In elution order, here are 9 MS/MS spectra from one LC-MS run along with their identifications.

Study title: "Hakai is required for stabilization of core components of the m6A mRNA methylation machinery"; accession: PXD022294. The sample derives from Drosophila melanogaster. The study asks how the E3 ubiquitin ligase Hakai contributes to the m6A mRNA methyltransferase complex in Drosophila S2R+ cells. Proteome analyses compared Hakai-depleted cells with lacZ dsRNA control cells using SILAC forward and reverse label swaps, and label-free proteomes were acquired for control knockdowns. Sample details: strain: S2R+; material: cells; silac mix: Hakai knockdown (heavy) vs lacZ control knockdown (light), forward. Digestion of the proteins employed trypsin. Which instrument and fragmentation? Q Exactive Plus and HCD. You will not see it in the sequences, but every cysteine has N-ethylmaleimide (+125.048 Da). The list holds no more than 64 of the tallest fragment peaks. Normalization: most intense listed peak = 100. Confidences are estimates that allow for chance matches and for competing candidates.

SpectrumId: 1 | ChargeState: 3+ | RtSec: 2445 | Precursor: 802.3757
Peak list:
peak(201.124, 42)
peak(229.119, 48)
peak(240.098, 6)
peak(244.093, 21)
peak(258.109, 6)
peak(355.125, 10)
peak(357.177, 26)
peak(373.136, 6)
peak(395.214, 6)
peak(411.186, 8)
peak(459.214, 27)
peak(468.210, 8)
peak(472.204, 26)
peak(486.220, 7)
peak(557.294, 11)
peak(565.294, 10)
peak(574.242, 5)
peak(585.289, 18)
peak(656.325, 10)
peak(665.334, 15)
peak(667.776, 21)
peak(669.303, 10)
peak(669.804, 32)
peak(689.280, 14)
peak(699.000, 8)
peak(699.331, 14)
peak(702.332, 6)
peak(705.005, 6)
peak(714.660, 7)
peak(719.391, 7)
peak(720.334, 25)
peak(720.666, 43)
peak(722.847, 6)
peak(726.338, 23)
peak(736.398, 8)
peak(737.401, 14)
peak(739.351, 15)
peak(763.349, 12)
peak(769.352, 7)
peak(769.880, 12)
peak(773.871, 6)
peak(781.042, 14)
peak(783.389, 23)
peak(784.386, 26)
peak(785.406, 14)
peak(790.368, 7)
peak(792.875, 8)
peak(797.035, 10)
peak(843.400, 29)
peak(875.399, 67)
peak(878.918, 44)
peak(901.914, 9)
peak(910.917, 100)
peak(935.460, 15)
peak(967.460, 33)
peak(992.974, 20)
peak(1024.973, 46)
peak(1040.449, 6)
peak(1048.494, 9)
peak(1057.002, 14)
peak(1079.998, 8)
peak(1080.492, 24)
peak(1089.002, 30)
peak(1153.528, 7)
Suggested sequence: VEQDLAM(ox)GTDAEGEKIKDHM(ox)R
Assignment confidence: 0.99
Also possible: none
Molecular formula: C97H161N29O38S2
Monoisotopic mass: 2404.0999 Da
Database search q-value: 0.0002
Protein match: Protein ROP (Rop, Q07327)
Protein positions: 377-397
Marked peaks: y16²⁺ 910.917, y15²⁺ 875.399, b2 229.119, y18²⁺ 1024.973, y16-CH4SO²⁺ 878.918, a2 201.124, y17²⁺ 967.460, y19²⁺ 1089.002, y15-CH4SO²⁺ 843.400, y3 459.214, b4 472.204, b3 357.177, y19-NH3²⁺ 1080.492, y19³⁺ 726.338, int. QD 244.093, y18-CH4SO²⁺ 992.974, b5 585.289, y11²⁺ 665.334, y17-CH4SO²⁺ 935.460, precursor-CH4SO³⁺ 781.042, y19-CH4SO²⁺ 1057.002, a5 557.294, b6 656.325, int. EQD-H2O 355.125, y9²⁺ 565.294, y16-H2O²⁺ 901.914, y19-H2O²⁺ 1079.998, y14-H2O²⁺ 792.875, y20³⁺ 769.352, y20²⁺ 1153.528, int. EQDL 486.220, y3-CH4SO 395.214, y12²⁺ 722.847, int. EQ-H2O 240.098, int. EQ 258.109, int. EQD 373.136, y5 702.332, y4 574.242

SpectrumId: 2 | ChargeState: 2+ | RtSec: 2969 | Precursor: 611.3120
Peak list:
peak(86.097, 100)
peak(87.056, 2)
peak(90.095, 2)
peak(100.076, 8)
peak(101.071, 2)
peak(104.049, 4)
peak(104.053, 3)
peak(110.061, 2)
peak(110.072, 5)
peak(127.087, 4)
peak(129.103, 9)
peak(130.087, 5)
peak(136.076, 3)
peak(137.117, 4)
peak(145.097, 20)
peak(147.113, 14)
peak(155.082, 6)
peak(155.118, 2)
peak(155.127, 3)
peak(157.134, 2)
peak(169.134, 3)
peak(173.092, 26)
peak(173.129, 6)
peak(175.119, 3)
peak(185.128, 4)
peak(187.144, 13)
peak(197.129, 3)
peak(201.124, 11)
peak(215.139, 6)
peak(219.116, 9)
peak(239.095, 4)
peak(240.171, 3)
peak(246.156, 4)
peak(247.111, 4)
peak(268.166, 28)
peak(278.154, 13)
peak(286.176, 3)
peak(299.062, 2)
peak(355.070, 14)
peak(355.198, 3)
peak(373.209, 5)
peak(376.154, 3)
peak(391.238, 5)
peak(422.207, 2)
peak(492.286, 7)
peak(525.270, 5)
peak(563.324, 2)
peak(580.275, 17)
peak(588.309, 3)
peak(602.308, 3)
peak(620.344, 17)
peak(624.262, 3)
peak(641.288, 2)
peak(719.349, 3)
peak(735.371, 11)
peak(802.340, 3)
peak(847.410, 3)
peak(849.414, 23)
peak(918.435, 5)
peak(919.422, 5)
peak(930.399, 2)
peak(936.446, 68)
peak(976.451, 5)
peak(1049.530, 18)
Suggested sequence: ATISNDGATIMK
Assignment confidence: 0.99
Also possible: none
Molecular formula: C50H88N14O19S
Monoisotopic mass: 1220.6071 Da
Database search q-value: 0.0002
Protein match: T-complex protein 1 subunit eta (CCT7, Q9VHL2)
Protein positions: 55-66
Marked peaks: Imm-L/I 86.097, y9 936.446, b3-H2O 268.166, b2 173.092, y8 849.414, a2 145.097, y10 1049.530, y6 620.344, y1 147.113, int. TI-CO 187.144, y2 278.154, y7 735.371, int. IS 201.124, y1-H2O 129.103, y4 492.286, int. TI 215.139, b2-H2O 155.082, int. IS-CO 173.129, y10²⁺ 525.270, y3 391.238, y1-NH3 130.087, y9-H2O 918.435, y9-NH3 919.422, b4 373.209, Imm-M 104.053, precursor-H2O²⁺ 602.308, b3 286.176, int. TI-H2O 197.129, b4-H2O 355.198, b7-H2O 641.288, Imm-N 87.056, y5 563.324
Probable second peptide in the scan: M(ox)VEQMLNDAR/2 at m/z 611.78, with y1 175.119, y2 246.156, b2 247.111, b3 376.154, y5 588.309, y6 719.349, y7 847.410, y8 976.451

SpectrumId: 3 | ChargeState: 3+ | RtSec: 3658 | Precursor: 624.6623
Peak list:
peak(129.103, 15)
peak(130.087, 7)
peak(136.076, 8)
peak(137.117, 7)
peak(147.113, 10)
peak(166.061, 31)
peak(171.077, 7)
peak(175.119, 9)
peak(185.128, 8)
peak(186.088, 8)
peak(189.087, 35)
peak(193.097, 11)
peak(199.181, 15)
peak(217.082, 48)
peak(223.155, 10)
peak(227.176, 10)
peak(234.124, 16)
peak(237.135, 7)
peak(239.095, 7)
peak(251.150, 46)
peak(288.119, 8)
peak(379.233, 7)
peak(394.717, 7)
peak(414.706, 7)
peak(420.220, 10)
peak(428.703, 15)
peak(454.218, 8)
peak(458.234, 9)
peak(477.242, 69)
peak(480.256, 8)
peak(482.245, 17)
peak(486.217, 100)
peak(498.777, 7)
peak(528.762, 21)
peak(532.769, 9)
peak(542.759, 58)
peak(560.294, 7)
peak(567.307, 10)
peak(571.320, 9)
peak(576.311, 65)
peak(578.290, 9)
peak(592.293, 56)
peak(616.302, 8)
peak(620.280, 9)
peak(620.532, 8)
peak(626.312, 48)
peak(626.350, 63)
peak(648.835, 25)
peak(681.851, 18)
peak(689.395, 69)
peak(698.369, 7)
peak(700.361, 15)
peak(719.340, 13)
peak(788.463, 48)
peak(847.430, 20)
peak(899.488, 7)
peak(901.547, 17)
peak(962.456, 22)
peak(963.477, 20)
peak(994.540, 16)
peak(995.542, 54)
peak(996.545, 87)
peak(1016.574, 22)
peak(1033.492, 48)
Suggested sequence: M(ox)DKSQIHDIVLVGGSTR
Assignment confidence: 0.99
Also possible: none
Molecular formula: C78H134N24O27S
Monoisotopic mass: 1870.9571 Da
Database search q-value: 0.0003
Protein match: Heat shock protein 68 (Hsp68, O97125)
Protein positions: 324-340
Marked peaks: b8²⁺ 486.217, y7 689.395, y5 477.242, y6 576.311, b9²⁺ 542.759, b10²⁺ 592.293, y8 788.463, b11²⁺ 648.835, y10 1016.574, y9 901.547, b7²⁺ 428.703, b6 719.340, y4 420.220, y1 175.119, b12²⁺ 698.369

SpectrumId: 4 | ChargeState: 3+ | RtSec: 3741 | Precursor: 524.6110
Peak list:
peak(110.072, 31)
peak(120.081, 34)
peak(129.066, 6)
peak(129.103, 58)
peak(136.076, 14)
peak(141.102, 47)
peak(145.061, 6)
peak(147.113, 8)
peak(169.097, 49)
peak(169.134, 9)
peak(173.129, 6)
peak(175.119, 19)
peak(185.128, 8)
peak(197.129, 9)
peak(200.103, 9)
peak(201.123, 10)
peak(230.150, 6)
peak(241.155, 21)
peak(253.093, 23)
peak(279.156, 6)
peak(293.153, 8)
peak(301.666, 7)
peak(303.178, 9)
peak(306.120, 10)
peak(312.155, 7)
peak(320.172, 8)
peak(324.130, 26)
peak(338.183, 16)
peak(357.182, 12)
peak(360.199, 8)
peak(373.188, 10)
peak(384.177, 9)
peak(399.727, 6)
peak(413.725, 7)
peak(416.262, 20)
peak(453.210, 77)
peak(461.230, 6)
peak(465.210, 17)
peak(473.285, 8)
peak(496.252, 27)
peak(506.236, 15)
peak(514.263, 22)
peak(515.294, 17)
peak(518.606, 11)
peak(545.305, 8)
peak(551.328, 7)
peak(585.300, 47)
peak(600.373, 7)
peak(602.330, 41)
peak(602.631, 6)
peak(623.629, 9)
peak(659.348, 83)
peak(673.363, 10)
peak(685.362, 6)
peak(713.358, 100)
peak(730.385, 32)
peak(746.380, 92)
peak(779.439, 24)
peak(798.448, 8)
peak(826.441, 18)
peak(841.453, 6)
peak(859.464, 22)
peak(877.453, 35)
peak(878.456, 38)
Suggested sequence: DREIAQLSGGELQR
Assignment confidence: 0.99
Also possible: none
Molecular formula: C64H110N22O24
Monoisotopic mass: 1570.8063 Da
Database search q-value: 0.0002
Protein match: Protein Pixie (pix, Q9VSS1)
Protein positions: 219-232
Marked peaks: b6 713.358, y7 746.380, y6 659.348, b5 585.300, y5 602.330, b4-H2O 496.252, y8 859.464, b4 514.263, y3 416.262, y1 175.119, b7 826.441, b6²⁺ 357.182, precursor-H2O³⁺ 518.606, a3 373.188, int. LS 201.123, int. AQ 200.103, y2 303.178, b5²⁺ 293.153, int. IA 185.128, a7 798.448, y4 545.305, b7²⁺ 413.725, y5²⁺ 301.666, a6 685.362, int. SG 145.061, int. LS-CO 173.129, y8-H2O 841.453

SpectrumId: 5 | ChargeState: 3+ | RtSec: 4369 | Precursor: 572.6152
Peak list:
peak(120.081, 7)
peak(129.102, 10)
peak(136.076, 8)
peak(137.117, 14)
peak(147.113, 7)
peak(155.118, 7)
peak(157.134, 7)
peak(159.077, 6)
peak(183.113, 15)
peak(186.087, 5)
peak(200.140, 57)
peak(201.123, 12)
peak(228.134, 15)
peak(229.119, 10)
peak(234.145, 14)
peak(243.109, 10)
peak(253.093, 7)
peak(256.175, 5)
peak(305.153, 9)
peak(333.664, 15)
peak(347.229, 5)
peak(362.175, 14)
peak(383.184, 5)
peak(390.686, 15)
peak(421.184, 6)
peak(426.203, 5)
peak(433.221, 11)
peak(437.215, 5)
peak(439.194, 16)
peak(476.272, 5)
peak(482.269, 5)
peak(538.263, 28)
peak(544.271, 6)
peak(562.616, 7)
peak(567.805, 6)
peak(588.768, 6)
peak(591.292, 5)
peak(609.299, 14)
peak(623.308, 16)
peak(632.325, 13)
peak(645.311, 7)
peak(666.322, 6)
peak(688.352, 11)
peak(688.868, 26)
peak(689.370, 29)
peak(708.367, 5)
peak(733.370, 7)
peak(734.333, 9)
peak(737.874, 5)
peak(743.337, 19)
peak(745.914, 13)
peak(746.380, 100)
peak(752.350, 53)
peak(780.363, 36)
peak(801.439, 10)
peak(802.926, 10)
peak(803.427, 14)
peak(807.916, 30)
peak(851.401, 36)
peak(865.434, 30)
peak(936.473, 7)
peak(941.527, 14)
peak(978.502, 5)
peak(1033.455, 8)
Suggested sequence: HDSVVAGGGAIEM(ox)ELSK
Assignment confidence: 0.99
Also possible: none
Molecular formula: C71H118N20O27S
Monoisotopic mass: 1714.8196 Da
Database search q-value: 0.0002
Protein match: T-complex protein 1 subunit eta (CCT7, Q9VHL2)
Protein positions: 401-417
Marked peaks: y6 752.350, b9 780.363, b10 851.401, y7 865.434, b5 538.263, b4 439.194, y5 623.308, int. VAG 228.134, b7²⁺ 333.664, int. LS-H2O 183.113, b9²⁺ 390.686, b8²⁺ 362.175, b6 609.299, y2 234.145, int. LS 201.123, y7²⁺ 433.221, y6-CH4SO 688.352, y1-H2O 129.102, y7-CH4SO 801.439, int. AGGG 243.109, b6²⁺ 305.153, y6-H2O 734.333, y1 147.113, y8 936.473, b2 253.093, b7 666.322, b4-H2O 421.184, y4 476.272, int. AGG 186.087, b10²⁺ 426.203, y3 347.229, b6-H2O 591.292

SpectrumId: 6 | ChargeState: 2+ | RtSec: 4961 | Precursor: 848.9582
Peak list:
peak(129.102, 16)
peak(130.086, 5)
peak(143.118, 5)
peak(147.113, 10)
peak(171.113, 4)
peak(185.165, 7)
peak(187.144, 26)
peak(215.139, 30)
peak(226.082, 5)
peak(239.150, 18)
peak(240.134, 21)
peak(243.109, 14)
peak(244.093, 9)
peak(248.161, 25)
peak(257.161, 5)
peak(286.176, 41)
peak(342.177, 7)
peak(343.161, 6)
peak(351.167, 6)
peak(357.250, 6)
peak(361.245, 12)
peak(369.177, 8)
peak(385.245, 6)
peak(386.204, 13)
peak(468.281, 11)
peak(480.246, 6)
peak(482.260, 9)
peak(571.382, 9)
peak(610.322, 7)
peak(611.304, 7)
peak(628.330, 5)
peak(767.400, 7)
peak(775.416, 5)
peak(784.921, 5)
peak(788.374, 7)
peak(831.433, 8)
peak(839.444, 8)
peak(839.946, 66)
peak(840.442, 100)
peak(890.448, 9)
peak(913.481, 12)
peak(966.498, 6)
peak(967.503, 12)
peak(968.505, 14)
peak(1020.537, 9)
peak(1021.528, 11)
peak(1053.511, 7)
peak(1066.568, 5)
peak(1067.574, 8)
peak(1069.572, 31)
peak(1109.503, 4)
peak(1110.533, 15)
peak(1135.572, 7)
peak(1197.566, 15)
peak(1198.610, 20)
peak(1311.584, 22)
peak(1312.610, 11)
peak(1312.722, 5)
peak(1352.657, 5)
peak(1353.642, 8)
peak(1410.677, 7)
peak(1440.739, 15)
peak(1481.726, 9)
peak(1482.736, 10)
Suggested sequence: QKELEGVCNPIITK
Assignment confidence: 0.90
Also possible: none
Molecular formula: C74H125N19O24S
Monoisotopic mass: 1695.8866 Da
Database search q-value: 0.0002
Protein match: Heat shock 70 kDa protein cognate 4 (Hsc70-4, P11147)
Protein positions: 596-609
Marked peaks: precursor-NH3²⁺ 840.442, precursor-H2O²⁺ 839.946, y9 1069.572, int. IT 215.139, int. IT-CO 187.144, y2 248.161, b2-NH3 240.134, y10 1198.610, b2-H2O 239.150, y1-H2O 129.102, y12 1440.739, b3 386.204, y7 913.481, y3 361.245, y1 147.113, y5 571.382, b4-NH3 482.260, b3-NH3 369.177, b5-NH3 611.304, b7-NH3 767.400, b5-H2O 610.322, b5 628.330, b2 257.161, y13²⁺ 784.921, y1-NH3 130.086, b9-NH3 1109.503

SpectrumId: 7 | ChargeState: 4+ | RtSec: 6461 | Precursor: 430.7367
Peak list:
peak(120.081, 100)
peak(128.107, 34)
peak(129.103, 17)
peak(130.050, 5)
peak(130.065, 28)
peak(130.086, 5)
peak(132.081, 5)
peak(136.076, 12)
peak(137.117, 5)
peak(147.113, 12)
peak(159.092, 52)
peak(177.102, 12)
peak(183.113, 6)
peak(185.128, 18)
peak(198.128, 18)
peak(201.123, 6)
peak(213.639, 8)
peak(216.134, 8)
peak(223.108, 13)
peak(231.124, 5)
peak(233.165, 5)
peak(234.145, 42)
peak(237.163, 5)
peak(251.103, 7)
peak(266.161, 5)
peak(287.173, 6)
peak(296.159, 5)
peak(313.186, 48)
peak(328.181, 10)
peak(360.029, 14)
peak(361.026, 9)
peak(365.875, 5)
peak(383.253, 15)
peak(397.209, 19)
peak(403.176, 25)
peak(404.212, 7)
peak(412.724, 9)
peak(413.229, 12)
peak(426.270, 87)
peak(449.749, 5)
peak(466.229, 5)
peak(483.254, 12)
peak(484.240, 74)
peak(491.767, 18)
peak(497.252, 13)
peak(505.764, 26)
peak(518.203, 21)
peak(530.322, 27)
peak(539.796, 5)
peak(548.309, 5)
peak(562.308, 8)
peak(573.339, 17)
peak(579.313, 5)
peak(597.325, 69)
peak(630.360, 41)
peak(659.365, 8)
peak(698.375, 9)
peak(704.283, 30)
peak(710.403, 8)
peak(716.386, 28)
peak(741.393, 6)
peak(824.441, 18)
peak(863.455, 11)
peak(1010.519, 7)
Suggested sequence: KHFPSINWLISYSK
Assignment confidence: 0.99
Also possible: none
Molecular formula: C83H122N20O20
Monoisotopic mass: 1718.9144 Da
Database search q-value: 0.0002
Marked peaks: Imm-F 120.081, y4 484.240, Imm-W 159.092, y2 234.145, b8²⁺ 505.764, y3 397.209, b7 824.441, y1-H2O 129.103, int. SY-CO 223.108, b8-NH3²⁺ 497.252, b3 413.229, Imm-Y 136.076, y1 147.113, b7²⁺ 412.724, y2-H2O 216.134, b6 710.403, b9²⁺ 562.308, b7-NH3²⁺ 404.212, b8 1010.519, int. SY 251.103, int. SI 201.123, int. SI-H2O 183.113, b2 266.161, y4-H2O 466.229, y1-NH3 130.086

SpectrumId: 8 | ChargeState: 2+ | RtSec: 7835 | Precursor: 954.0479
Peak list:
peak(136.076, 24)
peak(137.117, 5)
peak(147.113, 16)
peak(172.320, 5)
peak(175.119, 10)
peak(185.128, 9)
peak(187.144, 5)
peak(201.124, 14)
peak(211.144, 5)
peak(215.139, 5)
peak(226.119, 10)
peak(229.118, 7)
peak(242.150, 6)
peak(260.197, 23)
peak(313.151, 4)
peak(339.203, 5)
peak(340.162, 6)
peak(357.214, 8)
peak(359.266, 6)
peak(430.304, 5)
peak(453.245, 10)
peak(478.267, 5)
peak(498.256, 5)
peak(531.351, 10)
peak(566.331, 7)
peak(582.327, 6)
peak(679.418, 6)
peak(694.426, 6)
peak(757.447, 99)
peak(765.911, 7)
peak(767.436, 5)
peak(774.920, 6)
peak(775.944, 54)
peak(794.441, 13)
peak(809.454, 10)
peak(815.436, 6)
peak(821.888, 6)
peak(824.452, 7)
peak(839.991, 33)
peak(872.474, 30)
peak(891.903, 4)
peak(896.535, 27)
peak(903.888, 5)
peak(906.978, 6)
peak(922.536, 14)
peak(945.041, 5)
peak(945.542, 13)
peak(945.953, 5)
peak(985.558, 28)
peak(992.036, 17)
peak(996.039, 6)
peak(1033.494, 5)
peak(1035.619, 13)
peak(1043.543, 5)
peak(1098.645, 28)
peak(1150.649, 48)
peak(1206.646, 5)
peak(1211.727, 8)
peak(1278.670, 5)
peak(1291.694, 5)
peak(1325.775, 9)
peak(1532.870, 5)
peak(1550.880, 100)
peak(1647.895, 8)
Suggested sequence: DIKPQNLLLDPETAVLK
Assignment confidence: 0.99
Also possible: none
Molecular formula: C86H147N21O27
Monoisotopic mass: 1906.0775 Da
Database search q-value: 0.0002
Marked peaks: y14 1550.880, y7 757.447, y14²⁺ 775.944, b10 1150.649, y15²⁺ 839.991, y8 872.474, y10 1098.645, y9 985.558, y16²⁺ 896.535, y2 260.197, y1 147.113, a2 201.124, b8 922.536, b9 1035.619, precursor-NH3²⁺ 945.542, int. PQNL 453.245, b7 809.454, int. PQ 226.119, y5 531.351, y12 1325.775, y11 1211.727, b3 357.214, b15 1647.895, b2 229.118, int. PQNLL 566.331, b15²⁺ 824.452, b14-H2O²⁺ 765.911, y3 359.266, int. PQN 340.162, b5 582.327, b14²⁺ 774.920, int. PQNLLL 679.418, y4 430.304, precursor-H2O²⁺ 945.041, int. PETAV 498.256, b3-H2O 339.203, y14-NH3²⁺ 767.436, y14-H2O 1532.870

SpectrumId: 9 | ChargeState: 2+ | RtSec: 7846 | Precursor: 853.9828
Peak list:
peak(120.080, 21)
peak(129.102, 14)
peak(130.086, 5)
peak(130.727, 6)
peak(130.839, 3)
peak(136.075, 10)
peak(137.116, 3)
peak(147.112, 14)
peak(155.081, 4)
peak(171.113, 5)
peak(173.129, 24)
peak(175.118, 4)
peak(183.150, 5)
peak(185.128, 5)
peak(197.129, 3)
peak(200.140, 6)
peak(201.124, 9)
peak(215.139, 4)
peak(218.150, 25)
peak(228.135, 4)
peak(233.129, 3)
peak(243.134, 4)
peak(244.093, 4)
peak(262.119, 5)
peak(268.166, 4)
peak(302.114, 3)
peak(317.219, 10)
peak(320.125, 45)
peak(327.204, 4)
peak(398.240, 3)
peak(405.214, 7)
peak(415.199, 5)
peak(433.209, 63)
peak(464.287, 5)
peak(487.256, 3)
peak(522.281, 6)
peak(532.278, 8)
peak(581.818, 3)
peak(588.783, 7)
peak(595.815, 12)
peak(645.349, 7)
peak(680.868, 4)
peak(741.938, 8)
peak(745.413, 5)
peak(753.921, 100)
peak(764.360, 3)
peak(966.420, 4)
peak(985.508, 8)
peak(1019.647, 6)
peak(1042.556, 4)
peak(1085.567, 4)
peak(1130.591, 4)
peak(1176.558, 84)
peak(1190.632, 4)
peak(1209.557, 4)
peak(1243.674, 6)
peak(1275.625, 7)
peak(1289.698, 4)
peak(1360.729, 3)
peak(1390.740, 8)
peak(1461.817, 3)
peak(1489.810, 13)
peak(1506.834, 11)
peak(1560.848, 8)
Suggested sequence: SIPGLTERFELFVAK
Assignment confidence: 0.90
Also possible: none
Molecular formula: C80H127N19O22
Monoisotopic mass: 1705.9403 Da
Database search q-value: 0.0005
Marked peaks: y13²⁺ 753.921, y2 218.150, a2 173.129, Imm-F 120.080, y1 147.112, y1-H2O 129.102, b13 1489.810, y13 1506.834, y3 317.219, b2 201.124, b12 1390.740, b14 1560.848, y2-H2O 200.140, b11 1243.674, b13²⁺ 745.413, y1-NH3 130.086, y4 464.287, b10 1130.591, int. IPG 268.166, a13 1461.817